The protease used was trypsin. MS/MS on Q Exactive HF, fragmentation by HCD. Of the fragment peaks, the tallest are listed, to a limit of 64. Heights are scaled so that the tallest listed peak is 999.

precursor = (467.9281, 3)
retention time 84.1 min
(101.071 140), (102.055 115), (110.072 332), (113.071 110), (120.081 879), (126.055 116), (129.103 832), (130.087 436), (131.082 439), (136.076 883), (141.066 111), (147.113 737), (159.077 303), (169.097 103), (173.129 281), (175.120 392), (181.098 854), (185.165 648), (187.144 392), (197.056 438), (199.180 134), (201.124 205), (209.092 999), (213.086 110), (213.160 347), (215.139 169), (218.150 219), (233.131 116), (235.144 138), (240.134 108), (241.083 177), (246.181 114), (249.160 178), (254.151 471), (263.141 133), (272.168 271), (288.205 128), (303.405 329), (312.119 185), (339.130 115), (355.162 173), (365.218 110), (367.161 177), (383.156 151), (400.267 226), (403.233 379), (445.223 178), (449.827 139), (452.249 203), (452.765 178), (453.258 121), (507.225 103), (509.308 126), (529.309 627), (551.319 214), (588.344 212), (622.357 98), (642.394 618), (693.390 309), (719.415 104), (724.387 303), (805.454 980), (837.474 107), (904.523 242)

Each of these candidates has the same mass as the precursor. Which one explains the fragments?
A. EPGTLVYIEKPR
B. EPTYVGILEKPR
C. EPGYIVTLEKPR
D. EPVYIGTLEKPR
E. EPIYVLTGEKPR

Answer: A, EPGTLVYIEKPR.

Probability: 0.99
Ion assignments: a1 (102.055); imm Y (136.076); y1 (175.120); b2-H2O (209.092); y2 (272.168); b4-H2O (367.161); y3 (400.267); y6 2+ (403.233); y7 2+ (452.765); y8 2+ (509.308); y4 (529.309); y9-NH3 2+ (551.319); y10 2+ (588.344); y5 (642.394); y6 (805.454); y7 (904.523)